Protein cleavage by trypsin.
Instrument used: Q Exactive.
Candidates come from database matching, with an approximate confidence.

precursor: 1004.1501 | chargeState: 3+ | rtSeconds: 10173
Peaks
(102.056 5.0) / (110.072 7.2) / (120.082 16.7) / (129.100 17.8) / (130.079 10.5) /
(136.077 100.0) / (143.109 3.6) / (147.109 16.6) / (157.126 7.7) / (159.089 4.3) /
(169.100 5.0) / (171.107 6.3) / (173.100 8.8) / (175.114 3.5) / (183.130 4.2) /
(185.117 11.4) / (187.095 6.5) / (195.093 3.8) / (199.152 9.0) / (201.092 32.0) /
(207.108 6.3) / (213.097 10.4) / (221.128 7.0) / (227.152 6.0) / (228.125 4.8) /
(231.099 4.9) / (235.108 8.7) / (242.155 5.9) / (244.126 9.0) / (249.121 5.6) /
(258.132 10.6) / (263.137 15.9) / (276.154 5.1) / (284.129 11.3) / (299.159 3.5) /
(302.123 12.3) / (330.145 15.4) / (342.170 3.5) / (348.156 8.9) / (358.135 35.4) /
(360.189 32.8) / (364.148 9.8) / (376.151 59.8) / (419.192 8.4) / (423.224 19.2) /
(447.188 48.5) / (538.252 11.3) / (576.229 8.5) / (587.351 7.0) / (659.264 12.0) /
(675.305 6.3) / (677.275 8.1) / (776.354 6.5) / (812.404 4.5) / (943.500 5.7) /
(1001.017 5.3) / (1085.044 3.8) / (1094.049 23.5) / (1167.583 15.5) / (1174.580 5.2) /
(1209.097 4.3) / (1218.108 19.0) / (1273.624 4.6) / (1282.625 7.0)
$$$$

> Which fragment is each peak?
102.056: immonium E; 110.072: immonium H; 120.082: immonium F; 136.077: immonium Y; 221.128: int TF-CO; 231.099: int ET; 235.108: int YA; 249.121: int TF; 276.154: y2; 348.156: a3; 358.135: b3-H2O; 364.148: int YAE; 376.151: b3; 419.192: a4; 423.224: y3; 447.188: b4; 538.252: y4; 576.229: b5; 659.264: b6-H2O; 675.305: y5; 677.275: b6; 776.354: y6; 943.500: y15(2+); 1001.017: y16(2+); 1085.044: y18-H2O(2+); 1094.049: y18(2+); 1167.583: y19(2+); 1174.580: y9; 1209.097: y20-H2O(2+); 1218.108: y20(2+); 1273.624: y21-H2O(2+); 1282.625: y21(2+)

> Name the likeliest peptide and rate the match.
[Gln->pyro-Glu]-QTYAETFGEDLLKELDRELTHDFEK (0.99)

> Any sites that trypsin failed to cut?
The enzyme failed to cut after K13 and R17, giving a count of 2.

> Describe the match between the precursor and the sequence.
The theoretical m/z is 1004.1487, which gives an error of +1.4 ppm.

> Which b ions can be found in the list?
b3, b4, b5 and b6.

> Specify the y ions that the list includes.
y2, y3, y4, y5, y6, y9, y15, y16, y18, y19, y20 and y21.